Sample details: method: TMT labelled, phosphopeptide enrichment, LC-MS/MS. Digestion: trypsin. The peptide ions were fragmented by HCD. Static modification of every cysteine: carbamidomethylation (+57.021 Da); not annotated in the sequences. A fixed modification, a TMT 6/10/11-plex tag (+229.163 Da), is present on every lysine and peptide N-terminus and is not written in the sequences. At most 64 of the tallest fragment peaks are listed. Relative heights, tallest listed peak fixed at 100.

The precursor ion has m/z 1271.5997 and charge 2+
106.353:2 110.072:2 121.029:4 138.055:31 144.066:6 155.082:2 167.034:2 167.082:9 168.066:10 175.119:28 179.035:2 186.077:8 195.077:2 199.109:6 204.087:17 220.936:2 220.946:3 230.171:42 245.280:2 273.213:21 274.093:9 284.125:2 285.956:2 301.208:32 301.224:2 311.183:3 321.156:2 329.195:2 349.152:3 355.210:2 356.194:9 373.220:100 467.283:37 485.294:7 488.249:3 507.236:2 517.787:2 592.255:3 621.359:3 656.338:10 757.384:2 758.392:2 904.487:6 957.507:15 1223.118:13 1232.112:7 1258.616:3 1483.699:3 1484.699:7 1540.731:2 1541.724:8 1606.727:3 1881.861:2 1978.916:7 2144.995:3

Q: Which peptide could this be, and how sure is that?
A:
  APS[+79.9663]PGPWGPEGGADSLTPADPTR (confidence 99%)

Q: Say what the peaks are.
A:
373.220 → y3
230.171 → tag ion
467.283 → b3-H3PO4
301.208 → b1
175.119 → y1
273.213 → a1
957.507 → y9
656.338 → y6
356.194 → y3-NH3
904.487 → b7-H3PO4
199.109 → int. TP
1483.699 → y15
488.249 → y4
621.359 → b5-H3PO4
155.082 → int. PG
284.125 → int. GPE
1540.731 → y16
757.384 → y7
355.210 → y3-H2O

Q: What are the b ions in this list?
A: b1.